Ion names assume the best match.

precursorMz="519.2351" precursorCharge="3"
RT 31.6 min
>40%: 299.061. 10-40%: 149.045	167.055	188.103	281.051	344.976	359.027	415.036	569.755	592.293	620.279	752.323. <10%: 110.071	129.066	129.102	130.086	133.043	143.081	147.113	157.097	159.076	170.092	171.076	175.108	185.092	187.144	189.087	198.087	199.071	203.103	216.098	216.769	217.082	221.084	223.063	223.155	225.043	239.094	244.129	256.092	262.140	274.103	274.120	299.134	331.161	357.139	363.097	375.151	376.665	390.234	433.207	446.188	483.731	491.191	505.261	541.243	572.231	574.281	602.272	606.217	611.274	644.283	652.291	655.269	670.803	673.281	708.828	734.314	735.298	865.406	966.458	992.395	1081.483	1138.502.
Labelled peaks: 147.113 is y1 | 262.140 is y2 | 390.234 is y3 | 505.261 is y4 | 592.293 is y5 | 752.323 is y6 | 376.665 is y6++ | 865.406 is y7 | 433.207 is y7++ | 966.458 is y8 | 483.731 is y8++ | 1081.483 is y9 | 541.243 is y9++ | 1138.502 is y10 | 569.755 is y10++ | 620.279 is y11++ | 670.803 is y12++ | 216.098 is b2 | 129.102 is y1-H2O | 130.086 is y1-NH3 | 244.129 is y2-H2O | 574.281 is y5-H2O | 734.314 is y6-H2O | 735.298 is y6-NH3 | 611.274 is y11-H2O++ | 198.087 is b2-H2O | 199.071 is b2-NH3 | 299.134 is b3-H2O | 572.231 is b6-H2O | 673.281 is b7-H2O | 188.103 is a2 | 256.092 is TGD-H2O internal | 274.103 is TGD internal | 331.161 is SDK internal | 363.097 is C(+57.02)SD internal | 375.151 is TTGD internal | 446.188 is SDKD internal | 491.191 is C(+57.02)SDK internal | 133.043 is imm(C(cam))
Plausible peptides: {"NTTTGDTLC(+57.02)SDKDK": 0.99}
Modifications: carbamidomethylation on C9; Error: +0.2 ppm; Share of listed intensity explained: 42%; Measured neutral mass: 1554.683 Da

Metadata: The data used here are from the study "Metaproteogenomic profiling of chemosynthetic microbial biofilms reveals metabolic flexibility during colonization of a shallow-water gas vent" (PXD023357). Sample conditions: organism: microbial mat metagenome (Epsilon- and Gammaproteobacteria); material: filamentous microbial biofilm; setting: shallow-water marine gas vent, about 3 m depth; extract: total protein, Laemmli buffer and urea, in-gel trypsin digest; method: label-free nanoLC-MS/MS, C18, Q Exactive HF, data-dependent acquisition. Digestion was done with trypsin.